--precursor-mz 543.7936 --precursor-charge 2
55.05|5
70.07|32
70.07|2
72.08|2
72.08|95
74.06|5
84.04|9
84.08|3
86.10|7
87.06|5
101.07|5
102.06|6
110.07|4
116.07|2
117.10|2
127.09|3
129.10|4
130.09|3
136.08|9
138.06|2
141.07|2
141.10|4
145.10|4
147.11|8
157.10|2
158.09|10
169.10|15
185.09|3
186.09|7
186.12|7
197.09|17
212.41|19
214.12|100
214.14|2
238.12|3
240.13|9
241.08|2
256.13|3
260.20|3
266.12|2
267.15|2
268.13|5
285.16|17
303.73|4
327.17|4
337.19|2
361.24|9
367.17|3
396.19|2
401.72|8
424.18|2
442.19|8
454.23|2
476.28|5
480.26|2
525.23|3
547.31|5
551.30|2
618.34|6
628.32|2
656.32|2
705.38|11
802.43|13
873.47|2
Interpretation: VNAPSAADTLK [99%]
Modified residues: none
Formula: C46H79N13O17
Calculated monoisotopic mass: 1085.5717 Da
Cleavages seen: 9 of 10
Organism: Fructobacillus tropaeoli
Measured neutral mass: 1085.573 Da
Order not fixed by the main ion series: V1-N2
Peak labels:
b2	214.12
V immonium	72.08
P immonium	70.07
b3	285.16
b2-NH3	197.09
int(AP)	169.10
y8	802.43
y7	705.38
int(NA-CO)	158.09
y3	361.24
y1	147.11
y8^2	401.72
int(PSAAD)	442.19
L/I immonium	86.10
a2	186.12
int(NA)	186.09
y6	618.34
y5	547.31
b3-NH3	268.13
T immonium	74.06
y4	476.28
N immonium	87.06
int(APSA)	327.17
int(AP-CO)	141.10
y1-H2O	129.10
int(PS)	185.09
int(APS)	256.13
K-NH3 immonium	84.08
int(APS-H2O)	238.12
y1-NH3	130.09
y2	260.20
y9	873.47
int(PS-CO)	157.10
b3-H2O	267.15

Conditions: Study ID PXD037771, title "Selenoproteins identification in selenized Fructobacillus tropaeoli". Sample source (organism): Fructobacillus tropaeoli. Recorded for this sample: strain: CRL 2034; material: cell-free extract; medium: MRSf; time: 24 h growth; extract: size-exclusion chromatography selenium peak fraction, trypsin digest. Digest: trypsin. Fragmentation by HCD; spectra measured on Q Exactive HF.